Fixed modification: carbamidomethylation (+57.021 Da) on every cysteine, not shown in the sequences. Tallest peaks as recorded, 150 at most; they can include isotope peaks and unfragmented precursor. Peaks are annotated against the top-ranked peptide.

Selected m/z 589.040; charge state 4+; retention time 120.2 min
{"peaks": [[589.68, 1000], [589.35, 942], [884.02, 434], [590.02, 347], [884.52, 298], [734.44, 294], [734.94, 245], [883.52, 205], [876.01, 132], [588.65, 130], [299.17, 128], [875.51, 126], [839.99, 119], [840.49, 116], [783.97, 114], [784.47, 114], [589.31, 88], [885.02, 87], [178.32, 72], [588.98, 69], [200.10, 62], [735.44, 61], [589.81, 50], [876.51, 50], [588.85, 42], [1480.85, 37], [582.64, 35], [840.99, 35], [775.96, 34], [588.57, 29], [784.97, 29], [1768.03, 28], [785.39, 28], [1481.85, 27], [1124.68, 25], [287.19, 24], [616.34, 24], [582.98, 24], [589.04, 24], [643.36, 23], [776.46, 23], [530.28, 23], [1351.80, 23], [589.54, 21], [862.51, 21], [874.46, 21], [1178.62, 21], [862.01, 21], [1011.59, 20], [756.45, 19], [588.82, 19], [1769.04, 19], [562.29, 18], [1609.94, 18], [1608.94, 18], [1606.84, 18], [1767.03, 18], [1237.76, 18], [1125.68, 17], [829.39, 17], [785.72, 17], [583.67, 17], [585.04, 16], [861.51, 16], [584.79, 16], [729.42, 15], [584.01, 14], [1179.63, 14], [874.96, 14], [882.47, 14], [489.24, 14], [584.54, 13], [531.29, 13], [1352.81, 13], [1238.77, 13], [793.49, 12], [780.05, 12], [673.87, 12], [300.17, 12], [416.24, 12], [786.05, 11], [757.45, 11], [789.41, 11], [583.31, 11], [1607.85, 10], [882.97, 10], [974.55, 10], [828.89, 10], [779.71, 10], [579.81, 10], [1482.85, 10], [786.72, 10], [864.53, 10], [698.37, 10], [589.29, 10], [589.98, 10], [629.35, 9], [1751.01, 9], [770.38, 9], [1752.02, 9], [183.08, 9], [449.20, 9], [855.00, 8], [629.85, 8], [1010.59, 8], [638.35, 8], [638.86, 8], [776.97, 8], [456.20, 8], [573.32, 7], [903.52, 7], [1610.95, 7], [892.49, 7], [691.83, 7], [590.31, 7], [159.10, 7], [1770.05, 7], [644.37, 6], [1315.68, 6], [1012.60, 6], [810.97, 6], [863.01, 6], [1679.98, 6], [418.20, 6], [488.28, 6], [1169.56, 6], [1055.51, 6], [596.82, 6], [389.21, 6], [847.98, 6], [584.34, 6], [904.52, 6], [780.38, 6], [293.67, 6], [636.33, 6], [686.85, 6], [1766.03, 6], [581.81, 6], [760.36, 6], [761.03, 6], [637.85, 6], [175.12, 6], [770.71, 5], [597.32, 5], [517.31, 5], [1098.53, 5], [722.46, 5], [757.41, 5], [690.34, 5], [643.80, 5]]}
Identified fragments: y1 = 175.12, y5++ = 293.67, z1 = 159.10, z6 = 698.37, b8++ = 456.20, b12++ = 691.83, c11++ = 643.80, c14++ = 828.89, c19++ = 1098.53, parent-H2O++++ = 584.54, parent-NH3++++ = 584.79, parent++++ = 589.04, parent-NH3++++ iso1 = 585.04, parent++++ iso1 = 589.29, parent++++ iso2 = 589.54, c14++ iso1 = 829.39
Rank 1: HCSNALDLATWLEQQPQVSR
Confidence: highly likely
Chemical formula: C100H157N31O33S | Bond coverage: 6 of 19 | Measured neutral mass: 2352.131 Da

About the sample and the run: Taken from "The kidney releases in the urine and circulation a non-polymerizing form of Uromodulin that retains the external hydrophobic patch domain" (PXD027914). Proteolysis was carried out with trypsin. These are EThcD spectra.